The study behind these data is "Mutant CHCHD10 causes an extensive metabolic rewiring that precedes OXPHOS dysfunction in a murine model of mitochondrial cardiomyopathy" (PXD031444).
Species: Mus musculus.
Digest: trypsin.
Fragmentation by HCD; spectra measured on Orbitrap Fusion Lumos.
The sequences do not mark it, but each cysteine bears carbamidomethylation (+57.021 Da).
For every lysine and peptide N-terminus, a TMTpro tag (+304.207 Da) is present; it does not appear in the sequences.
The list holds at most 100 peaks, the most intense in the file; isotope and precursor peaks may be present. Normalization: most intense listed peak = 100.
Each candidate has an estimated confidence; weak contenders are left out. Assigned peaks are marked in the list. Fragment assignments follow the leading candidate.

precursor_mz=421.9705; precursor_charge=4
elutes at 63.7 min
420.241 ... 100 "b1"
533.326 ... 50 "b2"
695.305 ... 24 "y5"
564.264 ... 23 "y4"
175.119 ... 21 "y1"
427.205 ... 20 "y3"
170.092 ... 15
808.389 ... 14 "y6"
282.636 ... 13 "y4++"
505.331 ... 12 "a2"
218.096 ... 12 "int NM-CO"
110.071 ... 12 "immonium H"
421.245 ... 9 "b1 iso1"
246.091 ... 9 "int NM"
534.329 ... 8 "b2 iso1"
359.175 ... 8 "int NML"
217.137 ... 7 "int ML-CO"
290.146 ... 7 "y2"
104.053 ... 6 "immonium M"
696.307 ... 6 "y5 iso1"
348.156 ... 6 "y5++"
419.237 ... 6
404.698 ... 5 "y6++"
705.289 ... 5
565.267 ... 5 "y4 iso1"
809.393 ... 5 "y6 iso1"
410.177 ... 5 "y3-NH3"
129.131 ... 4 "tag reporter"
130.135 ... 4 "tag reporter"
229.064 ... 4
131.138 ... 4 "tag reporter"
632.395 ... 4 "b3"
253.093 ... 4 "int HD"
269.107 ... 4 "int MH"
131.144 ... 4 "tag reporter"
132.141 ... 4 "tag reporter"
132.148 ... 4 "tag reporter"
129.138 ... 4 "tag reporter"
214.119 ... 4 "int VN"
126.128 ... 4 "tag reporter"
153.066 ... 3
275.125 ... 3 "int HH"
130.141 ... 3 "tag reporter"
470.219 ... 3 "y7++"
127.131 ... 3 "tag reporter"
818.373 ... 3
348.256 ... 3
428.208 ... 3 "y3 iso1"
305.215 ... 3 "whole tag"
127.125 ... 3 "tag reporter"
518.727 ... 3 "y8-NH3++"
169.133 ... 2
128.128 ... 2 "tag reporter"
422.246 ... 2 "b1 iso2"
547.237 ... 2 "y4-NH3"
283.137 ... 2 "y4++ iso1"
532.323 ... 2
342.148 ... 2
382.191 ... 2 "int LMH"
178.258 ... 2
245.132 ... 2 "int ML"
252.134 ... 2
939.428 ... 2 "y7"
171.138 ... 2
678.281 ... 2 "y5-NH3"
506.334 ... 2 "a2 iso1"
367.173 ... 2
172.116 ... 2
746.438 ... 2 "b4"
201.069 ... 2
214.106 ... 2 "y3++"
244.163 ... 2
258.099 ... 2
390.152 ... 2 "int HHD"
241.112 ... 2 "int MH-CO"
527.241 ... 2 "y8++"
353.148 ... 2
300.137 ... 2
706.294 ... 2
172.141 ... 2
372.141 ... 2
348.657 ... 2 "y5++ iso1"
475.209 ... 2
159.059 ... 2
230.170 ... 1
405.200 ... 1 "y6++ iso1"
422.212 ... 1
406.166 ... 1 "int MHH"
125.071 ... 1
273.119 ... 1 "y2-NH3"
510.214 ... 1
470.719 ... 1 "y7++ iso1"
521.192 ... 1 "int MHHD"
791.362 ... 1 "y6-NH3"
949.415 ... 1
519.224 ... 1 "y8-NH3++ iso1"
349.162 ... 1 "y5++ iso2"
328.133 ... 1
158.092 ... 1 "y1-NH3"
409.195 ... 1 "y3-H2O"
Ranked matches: {"DIVNMLMHHDR": "high"}
Modified residues: only the fixed ones
Matched intensity: 86%
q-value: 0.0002
Order taken from the database: none